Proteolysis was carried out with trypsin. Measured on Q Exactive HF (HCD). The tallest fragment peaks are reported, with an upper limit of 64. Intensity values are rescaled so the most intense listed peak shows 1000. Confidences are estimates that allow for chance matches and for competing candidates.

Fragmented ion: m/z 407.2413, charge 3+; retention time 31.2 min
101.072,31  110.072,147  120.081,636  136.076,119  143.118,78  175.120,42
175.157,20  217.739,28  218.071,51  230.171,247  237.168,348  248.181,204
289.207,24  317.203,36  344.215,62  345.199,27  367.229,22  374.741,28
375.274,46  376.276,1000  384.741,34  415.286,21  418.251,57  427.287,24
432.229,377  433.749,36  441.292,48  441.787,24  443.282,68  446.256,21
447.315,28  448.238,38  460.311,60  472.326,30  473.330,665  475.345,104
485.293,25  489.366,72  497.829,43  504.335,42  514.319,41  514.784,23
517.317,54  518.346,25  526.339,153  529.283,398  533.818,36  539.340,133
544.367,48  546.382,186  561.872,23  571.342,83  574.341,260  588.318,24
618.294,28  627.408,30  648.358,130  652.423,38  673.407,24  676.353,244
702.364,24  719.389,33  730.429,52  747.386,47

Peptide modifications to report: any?
Yes, specifically a TMT 6/10/11-plex tag on the N-terminus and a TMT 6/10/11-plex tag on K7.

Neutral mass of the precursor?
The value is 1218.702 Da, the product of (m/z − 1.00728) and 3.

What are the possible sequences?
1. [TMT6plex]-SDPFAPK[TMT6plex] (confidence 99%)

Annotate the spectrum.
imm(F) (120.081), cleaved tag (230.171), y2++ (237.168), a1 (289.207), b1 (317.203), y1 (376.276), b2 (432.229), y2 (473.330), b3 (529.283), y3 (544.367), a4 (648.358), b4 (676.353), a5 (719.389), b5 (747.386)
Likely co-fragmented peptide: [TMT6plex]-TSVGVGLK[TMT6plex] (3+), giving b2 (418.251), b3 (517.317), y3 (546.382), b4 (574.341), b5 (673.407), b6 (730.429)